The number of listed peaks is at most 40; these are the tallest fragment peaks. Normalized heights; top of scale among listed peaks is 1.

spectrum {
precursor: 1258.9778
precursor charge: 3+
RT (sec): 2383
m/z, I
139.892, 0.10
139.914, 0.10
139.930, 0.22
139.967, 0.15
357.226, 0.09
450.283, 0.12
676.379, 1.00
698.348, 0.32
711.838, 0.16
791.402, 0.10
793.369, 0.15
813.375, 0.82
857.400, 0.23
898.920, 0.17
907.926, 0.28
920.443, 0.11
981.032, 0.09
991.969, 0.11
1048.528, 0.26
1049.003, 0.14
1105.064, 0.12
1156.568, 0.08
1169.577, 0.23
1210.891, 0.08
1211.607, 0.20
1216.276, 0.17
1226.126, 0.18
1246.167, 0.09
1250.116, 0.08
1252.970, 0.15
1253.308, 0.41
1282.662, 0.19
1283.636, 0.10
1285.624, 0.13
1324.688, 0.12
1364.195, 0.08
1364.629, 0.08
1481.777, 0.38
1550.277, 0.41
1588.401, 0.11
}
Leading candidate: TVRPEDDPFVEHYQTPAILEILYKEDPEFRK - almost certain
Modifications: none
Elemental formula: C173H260N42O53
Mass error: +4.6 ppm
Share of listed intensity explained: 79%
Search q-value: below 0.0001
Protein: DUF2193 domain-containing protein (MMP0961, Q6LYM9)
Taxon: Methanococcus maripaludis
Stretches of unproven order: T1-R3, P4-D6, P8-V10, P16-A17, P27-E28, F29-K31
Ion assignments: 357.226: b3; 450.283: y3; 676.379: y5; 698.348: b6; 711.838: b12++; 791.402: y6; 793.369: b13++; 813.375: b7; 857.400: b14++; 898.920: b15-H2O++; 907.926: b15++; 920.443: y7; 981.032: y16++; 991.969: b17++; 1105.064: b19++; 1156.568: b10; 1169.577: b20++; 1211.607: y9; 1226.126: b21++; 1252.970: parent-H2O+++; 1253.308: parent-NH3+++; 1282.662: b22++; 1285.624: b11; 1324.688: y10; 1364.195: b23++; 1481.777: y24++; 1550.277: b26++

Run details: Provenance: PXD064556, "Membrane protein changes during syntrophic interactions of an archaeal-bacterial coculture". Species in the dataset: Nitratidesulfovibrio vulgaris str. Hildenborough and Methanococcus maripaludis S2. Recorded for this sample: treatment: monoculture; material: whole cells; medium: CCMA medium, anaerobic, 37 °C; time: stationary phase. The sample was digested using trypsin. Peptides were fragmented with HCD and the spectra were recorded on Orbitrap Exploris 480.